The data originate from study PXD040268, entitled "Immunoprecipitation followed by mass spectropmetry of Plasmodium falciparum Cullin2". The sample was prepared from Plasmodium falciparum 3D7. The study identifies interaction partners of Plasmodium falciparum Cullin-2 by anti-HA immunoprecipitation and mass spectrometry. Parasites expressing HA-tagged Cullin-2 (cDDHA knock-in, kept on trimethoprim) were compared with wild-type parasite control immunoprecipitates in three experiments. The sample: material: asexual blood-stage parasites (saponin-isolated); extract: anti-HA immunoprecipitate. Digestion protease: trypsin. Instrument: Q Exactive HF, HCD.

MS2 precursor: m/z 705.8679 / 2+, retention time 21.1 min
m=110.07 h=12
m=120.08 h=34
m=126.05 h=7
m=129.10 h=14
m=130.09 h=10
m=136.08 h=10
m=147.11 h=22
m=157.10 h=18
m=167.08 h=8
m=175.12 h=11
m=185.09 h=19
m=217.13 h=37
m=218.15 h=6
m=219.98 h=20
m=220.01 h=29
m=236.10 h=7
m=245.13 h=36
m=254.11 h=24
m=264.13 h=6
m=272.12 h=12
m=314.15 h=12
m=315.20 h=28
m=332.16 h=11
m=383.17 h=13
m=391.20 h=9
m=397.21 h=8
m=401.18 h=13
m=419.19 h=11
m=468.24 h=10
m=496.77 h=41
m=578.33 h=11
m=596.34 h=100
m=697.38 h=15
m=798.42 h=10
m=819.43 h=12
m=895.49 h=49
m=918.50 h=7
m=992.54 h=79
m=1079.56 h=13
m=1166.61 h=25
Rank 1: FPSSPPTTPPSPAK, 0.99
Modifications: none | Chemical formula: C65H99N15O20 | Explained intensity: 81% | Cleavages seen: 9 of 13 | Source protein: Merozoite surface protein 1 (MSP1, Q8I0U8) | Species: Plasmodium falciparum
Peak identities: Imm-F 120.08; y1-H2O 129.10; y1-NH3 130.09; y1 147.11; int(PS-CO) 157.10; int(PS-H2O) 167.08; int(PS) 185.09; a2 217.13; y2 218.15; b2 245.13; int(PSS-H2O) 254.11; int(PSS) 272.12; b3-H2O 314.15; y3 315.20; b3 332.16; a4 391.20; int(PPTT) 397.21; b4-H2O 401.18; b4 419.19; y10++ 496.77; y6-H2O 578.33; y6 596.34; y7 697.38; y9 895.49; y10 992.54; y11 1079.56; y12 1166.61